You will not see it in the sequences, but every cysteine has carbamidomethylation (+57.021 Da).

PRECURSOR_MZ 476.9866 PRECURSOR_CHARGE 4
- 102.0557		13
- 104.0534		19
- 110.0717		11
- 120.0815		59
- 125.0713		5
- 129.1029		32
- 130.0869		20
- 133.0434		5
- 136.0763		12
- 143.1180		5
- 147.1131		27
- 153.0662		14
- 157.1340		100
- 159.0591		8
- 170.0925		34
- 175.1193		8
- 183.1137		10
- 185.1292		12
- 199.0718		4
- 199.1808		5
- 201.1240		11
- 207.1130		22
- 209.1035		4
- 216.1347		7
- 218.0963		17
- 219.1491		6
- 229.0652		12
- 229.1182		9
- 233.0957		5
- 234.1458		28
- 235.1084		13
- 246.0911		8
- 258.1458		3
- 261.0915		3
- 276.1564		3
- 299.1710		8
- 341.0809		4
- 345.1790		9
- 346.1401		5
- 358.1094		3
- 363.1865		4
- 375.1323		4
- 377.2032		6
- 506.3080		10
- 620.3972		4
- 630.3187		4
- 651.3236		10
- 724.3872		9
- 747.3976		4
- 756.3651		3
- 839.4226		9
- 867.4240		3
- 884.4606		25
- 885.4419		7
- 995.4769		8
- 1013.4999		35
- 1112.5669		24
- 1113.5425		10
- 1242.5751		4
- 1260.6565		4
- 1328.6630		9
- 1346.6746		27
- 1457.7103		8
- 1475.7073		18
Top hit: AINMESFVEHREVESK
Match confidence: 0.99
Modifications: none
Chemical formula: C81H129N23O28S
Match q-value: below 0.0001
Precursor neutral mass: 1903.917 Da
Order taken from the database: A1-I2, R11-V13
Annotation: 102.0557 immonium E; 104.0534 immonium M; 110.0717 immonium H; 120.0815 immonium F; 129.1029 y1-H2O; 130.0869 y1-NH3; 147.1131 y1; 157.1340 a2; 185.1292 b2; 201.1240 int(VE-CO); 207.1130 int(SF-CO); 216.1347 y2-H2O; 218.0963 int(NM-CO); 229.1182 int(VE); 233.0957 int(ME-CO); 234.1458 y2; 235.1084 int(SF); 246.0911 int(NM); 261.0915 int(ME); 299.1710 b3; 345.1790 y3-H2O; 363.1865 y3; 375.1323 int(NME); 630.3187 y10^2; 747.3976 y6; 867.4240 y7-NH3; 884.4606 y7; 995.4769 y8-H2O; 1013.4999 y8; 1112.5669 y9; 1328.6630 y11-H2O; 1346.6746 y11; 1457.7103 y12-H2O; 1475.7073 y12

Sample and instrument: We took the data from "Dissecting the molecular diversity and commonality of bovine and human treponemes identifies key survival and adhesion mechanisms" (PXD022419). Recorded for this sample: material: cell pellet. For digestion, trypsin was used. Instrument used: Q Exactive.